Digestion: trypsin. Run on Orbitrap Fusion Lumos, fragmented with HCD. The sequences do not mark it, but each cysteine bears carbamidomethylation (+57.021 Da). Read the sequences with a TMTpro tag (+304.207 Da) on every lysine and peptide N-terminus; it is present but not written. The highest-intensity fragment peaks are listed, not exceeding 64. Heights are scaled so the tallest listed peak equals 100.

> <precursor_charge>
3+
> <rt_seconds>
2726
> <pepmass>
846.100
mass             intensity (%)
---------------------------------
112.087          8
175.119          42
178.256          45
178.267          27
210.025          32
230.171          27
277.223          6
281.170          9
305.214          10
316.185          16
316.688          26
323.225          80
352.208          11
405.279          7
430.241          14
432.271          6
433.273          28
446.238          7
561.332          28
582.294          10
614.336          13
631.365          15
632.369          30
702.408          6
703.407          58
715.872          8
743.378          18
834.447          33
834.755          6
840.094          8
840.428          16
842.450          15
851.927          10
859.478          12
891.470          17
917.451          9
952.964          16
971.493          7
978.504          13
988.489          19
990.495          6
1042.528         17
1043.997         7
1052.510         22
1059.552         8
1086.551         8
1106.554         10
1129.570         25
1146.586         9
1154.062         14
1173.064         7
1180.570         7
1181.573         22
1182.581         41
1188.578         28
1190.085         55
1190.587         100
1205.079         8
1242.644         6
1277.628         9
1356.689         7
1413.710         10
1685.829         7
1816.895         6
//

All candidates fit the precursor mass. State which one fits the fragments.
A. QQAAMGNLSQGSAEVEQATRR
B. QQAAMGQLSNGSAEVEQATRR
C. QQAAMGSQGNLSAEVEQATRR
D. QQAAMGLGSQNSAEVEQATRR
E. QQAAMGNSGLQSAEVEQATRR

QQAAMGSQGNLSAEVEQATRR, labeled C.

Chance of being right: 99%
Peaks accounted for:
  112.087 imm(R-NH3)
  175.119 y1
  305.214 whole tag
  316.185 y5^2
  405.279 a1
  430.241 y7^2
  432.271 y3
  433.273 b1
  561.332 b2
  614.336 y5-NH3
  631.365 y5
  632.369 b3
  703.407 b4
  715.872 y13^2
  743.378 y6-NH3
  834.447 b5
  840.094 precursor-H2O^3
  840.428 precursor-NH3^3
  842.450 y7-NH3
  851.927 y16^2
  859.478 y7
  891.470 b6
  917.451 y17^2
  952.964 y18^2
  971.493 y8-NH3
  978.504 b7
  988.489 y19^2
  1042.528 y9-NH3
  1043.997 y20-NH3^2
  1052.510 y20^2
  1059.552 y9
  1106.554 b8
  1129.570 y10-NH3
  1146.586 y10
  1242.644 y11-NH3
  1277.628 b10
  1356.689 y12-NH3
  1413.710 y13-NH3
  1685.829 y16-NH3